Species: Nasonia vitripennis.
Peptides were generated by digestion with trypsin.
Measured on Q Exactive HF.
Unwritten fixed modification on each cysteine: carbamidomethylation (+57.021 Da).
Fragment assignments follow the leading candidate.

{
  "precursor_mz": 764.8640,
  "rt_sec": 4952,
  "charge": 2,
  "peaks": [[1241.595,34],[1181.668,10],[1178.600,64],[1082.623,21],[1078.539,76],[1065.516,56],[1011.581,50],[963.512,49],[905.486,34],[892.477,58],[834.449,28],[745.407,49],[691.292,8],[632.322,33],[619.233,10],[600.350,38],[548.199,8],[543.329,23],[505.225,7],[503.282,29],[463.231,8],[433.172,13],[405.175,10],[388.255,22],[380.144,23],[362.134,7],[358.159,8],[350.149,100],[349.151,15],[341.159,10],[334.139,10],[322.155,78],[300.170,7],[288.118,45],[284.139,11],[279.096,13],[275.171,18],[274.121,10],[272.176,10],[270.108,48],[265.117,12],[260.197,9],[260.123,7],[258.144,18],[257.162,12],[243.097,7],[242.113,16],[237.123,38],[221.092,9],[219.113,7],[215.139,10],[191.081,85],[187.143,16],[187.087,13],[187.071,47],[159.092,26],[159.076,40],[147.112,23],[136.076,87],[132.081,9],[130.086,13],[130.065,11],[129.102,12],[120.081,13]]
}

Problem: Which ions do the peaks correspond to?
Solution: 147.112 y1 +K | 275.171 y2 +Q | 388.255 y3 +L | 503.282 y4 +D | 632.322 y5 +E | 745.407 y6 +L | 892.477 y7 +F | 963.512 y8 +A | 1078.539 y9 +D | 1241.595 y10 +Y | 187.071 b2 +DA | 288.118 b3 +T | 129.102 y1-H2O | 130.086 y1-NH3 | 257.162 y2-H2O | 258.144 y2-NH3 | 270.108 b3-H2O | 433.172 b4-H2O | 548.199 b5-H2O | 619.233 b6-H2O | 159.076 a2 | 260.123 a3 | 219.113 int AF | 237.123 int TY-CO | 265.117 int TY | 279.096 int YD | 334.139 int DAF | 358.159 int LED | 362.134 int TYD-H2O | 380.144 int TYD | 505.225 int FLED | 120.081 imm(F) | 136.076 imm(Y)

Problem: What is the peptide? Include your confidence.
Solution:
1. DATYDAFLEDLQK, 0.99
Looks chimeric with: YWLCAAYGPWIK (2+), giving 260.197 y2 | 350.149 b2 | 463.231 b3 | 543.329 y4 | 600.350 y5 | 834.449 y7 | 905.486 y8 | 1065.516 y9 | 1178.600 y10